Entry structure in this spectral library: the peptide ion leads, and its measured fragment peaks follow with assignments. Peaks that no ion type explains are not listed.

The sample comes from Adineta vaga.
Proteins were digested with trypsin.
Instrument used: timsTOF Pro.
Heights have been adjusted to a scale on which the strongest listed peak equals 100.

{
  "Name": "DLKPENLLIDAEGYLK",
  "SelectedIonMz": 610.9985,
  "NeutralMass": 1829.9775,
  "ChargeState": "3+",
  "masses": [260.196,341.144,357.213,373.136,421.172,454.231,480.281,565.300,583.308,609.324,680.326,680.366,697.351,778.363,782.443,795.390,810.436,895.528,908.471,923.522,1021.561],
  "heights": [3.5,7.1,7.8,3.4,5.2,9.4,8.8,3.2,7.7,13.1,17.0,27.8,77.6,2.3,6.7,100.0,83.9,5.4,56.0,33.5,8.8],
  "label": ["y2","int(PEN)","b3","int(DAEG)","int(AEGY)","int(PENL)","y4","b5-H2O","b5","y5","b6-NH3","y6","b6","y7-NH3","a7","y7","b7","a8","y8","b8","y9"]
}
Conf.: very strong, 99%

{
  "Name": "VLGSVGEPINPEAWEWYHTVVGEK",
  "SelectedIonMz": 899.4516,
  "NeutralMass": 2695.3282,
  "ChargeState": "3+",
  "masses": [325.188,333.177,339.199,357.216,428.285,438.273,456.283,513.303,624.337,632.362,642.346,769.420,966.529,1118.560,1730.828,1844.879,2054.998,2166.056,2184.028,2223.047,2241.055,2322.123,2340.126,2427.160,2466.173,2484.184,2579.244,2597.255,2696.337],
  "heights": [6.2,3.4,10.9,8.6,6.4,11.4,18.1,4.1,8.4,2.8,23.9,3.7,3.4,4.3,11.9,14.2,100.0,5.1,21.4,7.9,72.0,2.5,32.8,11.1,8.8,80.8,3.9,14.8,64.8],
  "label": ["int(PIN)","y3","b4-H2O","b4","a5","b5-H2O","b5","b6","b7-H2O","y6","b7","y7","b10","y9","y14","y15","y17","b19","y18","y19-H2O","y19","y20-H2O","y20","y21","y22-H2O","y22","y23-H2O","y23","precursor"]
}
Conf.: very strong, 99%

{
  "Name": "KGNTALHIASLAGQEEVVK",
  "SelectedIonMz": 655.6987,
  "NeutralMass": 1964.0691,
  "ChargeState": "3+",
  "masses": [474.294,544.817,557.342,567.328,585.338,589.338,617.848,650.031,681.881,694.406,705.370,722.393,731.390,746.400,788.414,835.482,859.456,906.518,975.535,993.550,1059.573,1078.645,1106.631,1130.607,1243.686,1491.796,1620.840,1719.908,1837.002,1965.081],
  "heights": [4.9,10.5,5.8,3.9,37.7,11.8,8.6,6.2,5.3,7.9,5.9,65.1,8.7,6.9,50.5,21.7,26.2,20.6,32.0,35.2,18.4,5.3,15.5,28.5,4.2,17.4,17.2,42.6,12.7,100.0],
  "label": ["y4","b11-H2O++","a6","b6-H2O","b6","b12++","b13++","precursor-NH3+++","b14++","a7","b7-NH3","b7","y6","b15++","y7","b8","y8","b9","b10-H2O","b10","y10","a11","b11","y11","y12","b15","b16","b17","y18","precursor"]
}
Conf.: very strong, 99%